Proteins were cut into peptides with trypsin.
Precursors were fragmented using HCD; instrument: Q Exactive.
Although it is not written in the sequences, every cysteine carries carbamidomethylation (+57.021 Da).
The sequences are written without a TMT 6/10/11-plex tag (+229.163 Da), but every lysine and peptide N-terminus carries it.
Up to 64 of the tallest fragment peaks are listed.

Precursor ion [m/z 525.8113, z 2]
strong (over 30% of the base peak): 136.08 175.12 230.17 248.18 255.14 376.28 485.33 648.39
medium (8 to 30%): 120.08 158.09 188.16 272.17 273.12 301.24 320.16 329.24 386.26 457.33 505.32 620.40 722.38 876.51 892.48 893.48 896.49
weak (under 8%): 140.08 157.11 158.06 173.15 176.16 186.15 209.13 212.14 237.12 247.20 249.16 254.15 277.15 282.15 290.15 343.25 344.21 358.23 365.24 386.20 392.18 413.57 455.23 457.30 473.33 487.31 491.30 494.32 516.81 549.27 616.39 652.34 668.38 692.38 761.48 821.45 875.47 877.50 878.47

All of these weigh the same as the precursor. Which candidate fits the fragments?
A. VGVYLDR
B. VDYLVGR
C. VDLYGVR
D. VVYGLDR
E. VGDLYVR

A
How many b and y ions match? 9 for A, 4 for B, 4 for C, 7 for D and 5 for E.

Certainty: confident
Matched peaks:
mz,ion
230.17,whole tag
175.12,y1
485.33,b3
648.39,b4
136.08,immonium Y
386.26,b2
722.38,y6
301.24,a1
876.51,b6
329.24,b1
158.09,y1-NH3
457.33,a3
273.12,y2-NH3
320.16,int. GVY
620.40,a4
761.48,b5
549.27,y4-NH3
157.11,y1-H2O
290.15,y2
386.20,y3-NH3
249.16,int. YL-CO
277.15,int. YL
516.81,parent-H2O^2
392.18,int. YLD